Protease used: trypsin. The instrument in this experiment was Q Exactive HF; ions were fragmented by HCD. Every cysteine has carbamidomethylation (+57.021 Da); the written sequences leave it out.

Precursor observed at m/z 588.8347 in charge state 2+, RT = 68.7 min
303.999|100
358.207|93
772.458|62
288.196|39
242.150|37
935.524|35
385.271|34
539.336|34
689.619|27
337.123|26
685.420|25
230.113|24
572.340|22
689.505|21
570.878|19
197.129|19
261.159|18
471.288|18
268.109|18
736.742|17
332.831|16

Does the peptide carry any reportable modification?
No, none.

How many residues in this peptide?
It has 11 residues.

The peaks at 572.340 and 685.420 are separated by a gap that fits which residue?
The gap comes to 113.080. The residue that fits is leucine or isoleucine (L/I), residue mass 113.084.

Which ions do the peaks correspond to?
y2 +NK 261.159, y3 +P 358.207, y4 +L 471.288, y5 +T 572.340, y6 +I 685.420, y7 +S 772.458, y8 +Y 935.524, b3 +AGL 242.150

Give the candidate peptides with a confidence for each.
AGLYSITLPNK (near certain)

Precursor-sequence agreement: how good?
Calc. m/z 588.8348, error -0.2 ppm.

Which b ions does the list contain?
b3.